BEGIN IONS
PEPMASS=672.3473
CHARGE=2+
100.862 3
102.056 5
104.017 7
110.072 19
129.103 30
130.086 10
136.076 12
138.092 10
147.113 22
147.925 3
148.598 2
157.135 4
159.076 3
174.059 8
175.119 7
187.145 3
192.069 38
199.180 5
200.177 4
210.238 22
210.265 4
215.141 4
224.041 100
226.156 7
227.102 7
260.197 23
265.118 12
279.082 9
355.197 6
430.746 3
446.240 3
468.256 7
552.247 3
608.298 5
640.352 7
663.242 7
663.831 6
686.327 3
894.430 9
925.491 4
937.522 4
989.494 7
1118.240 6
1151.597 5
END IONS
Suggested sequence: KPEPEM[+15.9949]LQDLK - 0.99
Chemical formula: C58H98N14O20S | Error: -0.2 ppm | Bond coverage: 5 of 10 | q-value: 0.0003 | Source protein: Coproporphyrin III ferrochelatase (cpfC, P32396) | Location: 34-44 | Protein's organism: Bacillus subtilis | Precursor neutral mass: 1342.680 Da | Order not shown by the fragments: P4-D9
Peak assignments:
147.11	y1
260.20	y2
989.49	y8
608.30	y10++
226.16	b2
355.20	b3
129.10	y1-H2O
130.09	y1-NH3
925.49	y8-CH4SO
1151.60	y10-CH4SO
640.35	precursor-CH4SO++
663.83	precursor-NH3++
102.06	imm(E)

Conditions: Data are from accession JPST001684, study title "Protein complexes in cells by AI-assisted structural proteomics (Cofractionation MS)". Species of origin: Bacillus subtilis subsp. subtilis str. 168. Experimental condition: strain: 168. Proteolysis: trypsin. Instrument | Q Exactive.